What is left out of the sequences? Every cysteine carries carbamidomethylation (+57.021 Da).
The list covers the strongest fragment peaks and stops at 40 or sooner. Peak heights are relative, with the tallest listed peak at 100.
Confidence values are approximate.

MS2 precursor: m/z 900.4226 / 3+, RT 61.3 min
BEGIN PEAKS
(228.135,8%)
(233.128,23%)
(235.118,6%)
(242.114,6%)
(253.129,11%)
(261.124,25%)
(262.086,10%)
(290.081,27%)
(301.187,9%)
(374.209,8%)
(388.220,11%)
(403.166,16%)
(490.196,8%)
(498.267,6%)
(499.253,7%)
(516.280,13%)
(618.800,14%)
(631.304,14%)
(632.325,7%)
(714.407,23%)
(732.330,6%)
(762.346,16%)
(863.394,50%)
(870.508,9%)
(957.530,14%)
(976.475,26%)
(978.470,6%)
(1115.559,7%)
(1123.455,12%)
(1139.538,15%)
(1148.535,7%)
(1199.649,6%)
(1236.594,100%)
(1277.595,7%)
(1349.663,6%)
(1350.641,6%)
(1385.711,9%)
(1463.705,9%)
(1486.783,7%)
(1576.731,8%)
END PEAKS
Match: CELSSTTQTDINLPYITMDQSGPK
Certainty: near certain, 99%
Other contenders: none close
Modified residues: only the fixed ones
Molecular formula: C113H183N29O43S2
Calculated mass: 2698.2466 Da
Error: -0.2 ppm
Matched intensity: 75%
Cleavages seen: 14 of 23
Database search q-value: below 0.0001
Order not fixed by the main ion series: C1-E2, S5-D10, N12-L13, G22-K24
Ion assignments:
301.19	y3
388.22	y4
516.28	y5
631.30	y6
762.35	y7
863.39	y8
976.48	y9
1139.54	y10
1236.59	y11
618.80	y11(2+)
1463.71	y13
290.08	b2
403.17	b3
490.20	b4
1123.46	b10
498.27	y5-H2O
499.25	y5-NH3
262.09	a2
228.14	int. IN
233.13	int. PY-CO
242.11	int. SGP
261.12	int. PY
374.21	int. LPY

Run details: The proteins had been digested by trypsin. Fragmentation was done with HCD.